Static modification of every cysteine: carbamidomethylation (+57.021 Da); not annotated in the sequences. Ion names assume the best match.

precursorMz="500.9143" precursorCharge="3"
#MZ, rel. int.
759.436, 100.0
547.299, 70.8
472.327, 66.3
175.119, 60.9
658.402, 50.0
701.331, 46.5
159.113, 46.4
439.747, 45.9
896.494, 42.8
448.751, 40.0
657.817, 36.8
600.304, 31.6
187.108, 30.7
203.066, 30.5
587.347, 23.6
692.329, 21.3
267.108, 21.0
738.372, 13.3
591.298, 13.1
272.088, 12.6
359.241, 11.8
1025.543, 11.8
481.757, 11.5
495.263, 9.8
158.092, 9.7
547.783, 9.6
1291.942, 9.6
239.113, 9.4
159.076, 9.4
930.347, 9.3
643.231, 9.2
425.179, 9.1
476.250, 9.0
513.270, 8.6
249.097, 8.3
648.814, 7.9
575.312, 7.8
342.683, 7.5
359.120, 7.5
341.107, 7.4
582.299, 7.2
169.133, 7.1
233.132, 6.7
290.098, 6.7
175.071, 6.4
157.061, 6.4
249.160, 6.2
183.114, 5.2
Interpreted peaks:
* 175.119 = y1
* 359.241 = y3
* 472.327 = y4
* 587.347 = y5
* 759.436 = y7
* 896.494 = y8
* 448.751 = y8^2
* 1025.543 = y9
* 513.270 = y9^2
* 600.304 = y11^2
* 657.817 = y12^2
* 701.331 = y13^2
* 187.108 = b2
* 158.092 = y1-17
* 439.747 = y8-18^2
* 547.783 = y10-18^2
* 591.298 = y11-18^2
* 648.814 = y12-18^2
* 692.329 = y13-18^2
* 159.113 = a2
* 157.061 = SS-18 internal
* 175.071 = SS internal
* 203.066 = SD internal
* 239.113 = HT internal
* 249.097 = EH-18 internal
* 267.108 = EH internal
* 272.088 = SDS-18 internal
* 290.098 = SDS internal
* 425.179 = HTAD internal
Rank 1: VSDSSEHTADIAIR (confidence 99%)
Molecular formula: C61H101N19O25
Calculated monoisotopic mass: 1499.7216 Da
Explained intensity: 75%
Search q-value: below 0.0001
Protein: Probable chemotaxis transducer (PA4633, Q9HVF8)
Protein positions: 444-457
Residues whose order the peaks leave open: T8-A9, A12-I13

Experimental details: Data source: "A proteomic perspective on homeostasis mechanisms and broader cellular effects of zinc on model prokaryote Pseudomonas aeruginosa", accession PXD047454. The sample material stems from Pseudomonas aeruginosa PAO1. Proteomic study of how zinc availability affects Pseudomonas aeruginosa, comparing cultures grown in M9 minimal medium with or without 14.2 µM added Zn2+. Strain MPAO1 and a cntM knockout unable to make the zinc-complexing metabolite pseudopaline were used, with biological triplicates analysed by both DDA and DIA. Cleavage enzyme: trypsin. Instrument = Q Exactive.